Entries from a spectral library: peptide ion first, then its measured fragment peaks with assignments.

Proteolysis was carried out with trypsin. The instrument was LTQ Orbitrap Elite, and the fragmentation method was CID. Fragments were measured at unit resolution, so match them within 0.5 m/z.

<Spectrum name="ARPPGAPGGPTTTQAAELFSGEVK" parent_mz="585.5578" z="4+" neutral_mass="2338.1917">
<mass_to_charge>201.08 246.23 275.72 333.81 352.78 381.25 381.86 390.26 406.33 432.27 433.27 448.52 454.41 472.54 478.14 480.72 490.65 519.33 520.35 521.44 522.50 531.35 550.41 551.37 552.42 553.03 558.64 602.17 608.14 630.87 637.06 645.60 646.45 649.58 650.21 666.36 667.39 681.14 681.98 698.76 699.49 716.65 717.42 732.16 761.42 762.60 763.76 772.42 779.44 780.74 781.57 790.24 828.89 837.75 838.53 847.40 896.03 908.57 909.54 911.49 912.15 980.54 1047.83 1048.65</mass_to_charge>
<int>4 5 4 4 6 8 7 5 5 26 8 5 23 4 14 6 3 23 10 20 4 4 32 13 4 4 4 4 11 11 33 20 4 7 10 59 29 37 10 6 6 28 13 10 5 4 4 14 24 35 100 8 6 38 13 6 4 11 7 10 6 5 5 7</int>
<assignment>"" "y2" "b6(2+)" "y6(2+)" "b8(2+)" "" "" "y7(2+)" "" "y4" "y4 isotope" "" "" "" "" "" "" "y5" "y5 isotope" "" "" "" "b6" "b6 isotope" "" "" "" "" "" "" "" "b14(2+)" "" "" "" "y6" "y6 isotope" "b15(2+)" "" "" "" "b16(2+)" "" "" "" "" "" "" "y7" "b17(2+)" "" "" "" "b18(2+)" "" "" "" "y8" "y8 isotope" "" "" "" "" ""</assignment>
</Spectrum>
Confidence in the match: 0.99